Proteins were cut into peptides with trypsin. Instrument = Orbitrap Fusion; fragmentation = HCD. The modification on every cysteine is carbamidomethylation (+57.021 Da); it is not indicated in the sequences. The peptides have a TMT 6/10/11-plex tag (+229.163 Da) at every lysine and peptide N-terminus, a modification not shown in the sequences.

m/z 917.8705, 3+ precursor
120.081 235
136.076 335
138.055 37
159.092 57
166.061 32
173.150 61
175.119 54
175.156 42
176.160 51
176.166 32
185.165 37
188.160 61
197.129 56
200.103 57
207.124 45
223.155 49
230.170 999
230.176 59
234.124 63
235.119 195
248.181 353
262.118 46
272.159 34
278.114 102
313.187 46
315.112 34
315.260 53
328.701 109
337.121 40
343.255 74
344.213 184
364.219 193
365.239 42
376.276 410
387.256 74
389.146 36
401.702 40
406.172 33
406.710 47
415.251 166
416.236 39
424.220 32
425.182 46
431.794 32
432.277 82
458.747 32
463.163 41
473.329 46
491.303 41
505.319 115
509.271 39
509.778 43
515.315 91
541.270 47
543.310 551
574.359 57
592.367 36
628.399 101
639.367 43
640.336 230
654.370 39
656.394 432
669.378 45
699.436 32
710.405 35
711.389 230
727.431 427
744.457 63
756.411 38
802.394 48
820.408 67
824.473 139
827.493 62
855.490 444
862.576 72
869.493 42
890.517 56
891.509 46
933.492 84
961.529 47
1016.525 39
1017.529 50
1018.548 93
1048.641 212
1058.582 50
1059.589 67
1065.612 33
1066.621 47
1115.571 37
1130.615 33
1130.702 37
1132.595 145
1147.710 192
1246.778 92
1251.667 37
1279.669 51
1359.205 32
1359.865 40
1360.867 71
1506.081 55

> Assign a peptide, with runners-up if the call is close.
- NAQLAQYNFILVVGEKEK	firm

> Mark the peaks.
- 376.276: y1
- 505.319: y2
- 862.576: y3
- 431.794: y3^2
- 1048.641: y5
- 1147.710: y6
- 574.359: y6^2
- 1246.778: y7
- 1359.865: y8
- 344.213: b1
- 415.251: b2
- 543.310: b3
- 656.394: b4
- 727.431: b5
- 855.490: b6
- 1018.548: b7
- 1132.595: b8
- 1279.669: b9
- 639.367: b4-NH3
- 710.405: b5-NH3
- 1115.571: b8-NH3
- 387.256: a2
- 515.315: a3
- 628.399: a4
- 699.436: a5
- 827.493: a6
- 1251.667: a9
- 200.103: int. AQ
- 234.124: int. NF-CO
- 262.118: int. NF
- 278.114: int. YN
- 313.187: int. AQL
- 406.172: int. QYN
- 425.182: int. YNF
- 120.081: imm F
- 136.076: imm Y
- 230.170: whole tag

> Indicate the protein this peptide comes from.
Threonine--tRNA ligase 1, cytoplasmic (Tars1, Q5XHY5), residues 636 to 653 (not unique: other genes encoding it, 2).

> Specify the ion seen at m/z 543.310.
The ion at m/z 543.310 is b3, corresponding to the first 3 residues (NAQ), charge 1+.